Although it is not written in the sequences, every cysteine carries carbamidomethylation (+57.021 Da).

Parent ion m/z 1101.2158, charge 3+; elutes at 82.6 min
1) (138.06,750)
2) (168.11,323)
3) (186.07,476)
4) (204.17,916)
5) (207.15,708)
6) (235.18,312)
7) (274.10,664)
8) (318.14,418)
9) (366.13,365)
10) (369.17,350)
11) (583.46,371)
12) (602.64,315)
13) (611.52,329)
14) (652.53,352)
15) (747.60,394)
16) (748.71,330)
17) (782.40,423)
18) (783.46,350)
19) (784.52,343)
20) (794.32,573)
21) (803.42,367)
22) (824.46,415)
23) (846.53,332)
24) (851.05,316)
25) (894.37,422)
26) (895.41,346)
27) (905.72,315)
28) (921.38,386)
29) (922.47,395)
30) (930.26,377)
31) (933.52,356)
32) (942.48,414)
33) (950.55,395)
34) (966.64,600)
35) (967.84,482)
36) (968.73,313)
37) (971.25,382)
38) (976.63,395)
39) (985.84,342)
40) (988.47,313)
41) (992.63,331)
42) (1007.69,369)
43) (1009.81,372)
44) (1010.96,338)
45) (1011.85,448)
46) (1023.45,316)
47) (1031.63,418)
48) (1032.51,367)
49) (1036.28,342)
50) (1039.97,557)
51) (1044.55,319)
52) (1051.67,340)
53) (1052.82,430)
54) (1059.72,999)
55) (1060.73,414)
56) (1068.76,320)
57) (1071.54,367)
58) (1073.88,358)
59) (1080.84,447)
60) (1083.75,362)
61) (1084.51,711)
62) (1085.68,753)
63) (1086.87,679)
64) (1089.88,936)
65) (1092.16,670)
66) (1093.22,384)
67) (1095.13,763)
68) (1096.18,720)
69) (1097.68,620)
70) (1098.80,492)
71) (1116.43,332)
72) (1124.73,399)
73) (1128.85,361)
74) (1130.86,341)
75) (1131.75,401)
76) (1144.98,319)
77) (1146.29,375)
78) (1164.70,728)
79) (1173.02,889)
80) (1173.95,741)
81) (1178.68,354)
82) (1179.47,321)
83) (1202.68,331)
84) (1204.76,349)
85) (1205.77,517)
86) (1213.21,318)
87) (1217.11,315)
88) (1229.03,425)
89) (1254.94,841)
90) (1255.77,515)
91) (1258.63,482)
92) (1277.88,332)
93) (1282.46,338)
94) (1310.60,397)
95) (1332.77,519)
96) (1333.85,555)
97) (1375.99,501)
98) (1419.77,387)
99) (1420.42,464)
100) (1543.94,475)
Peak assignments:
204.17  y2 +GK
747.60  y7
894.37  y8 +F
1007.69  y9 +L
1332.77  y12 +PDL
942.48  y17^2
1059.72  y19^2 +YA
1116.43  y20^2 +I
1173.02  y21^2 +N
1254.94  y22^2 +Y
1375.99  y24^2 +NQ
235.18  b2 +SF
794.32  b7
1071.54  b9 +YN
985.84  b17^2
1204.76  b21^2
207.15  a2
Peptide: SFTESNQYNIYAALHTEPDLLFLELSTGK, probability 0.99
Formula: C150H225N35O49 | Calculated mass: 3300.6190 Da | Precursor mass error: +2.0 ppm | Cleavages seen: 12 of 28 | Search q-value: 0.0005 | Protein's organism: Homo sapiens

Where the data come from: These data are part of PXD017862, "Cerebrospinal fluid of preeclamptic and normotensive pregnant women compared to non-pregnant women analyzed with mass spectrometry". The sample was taken from Homo sapiens. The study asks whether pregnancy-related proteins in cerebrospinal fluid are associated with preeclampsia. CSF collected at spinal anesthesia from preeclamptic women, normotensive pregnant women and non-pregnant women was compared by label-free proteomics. The proteins were cleaved with trypsin. Analysis was carried out on Orbitrap Fusion Lumos. Fragment m/z values are accurate only to about 0.5.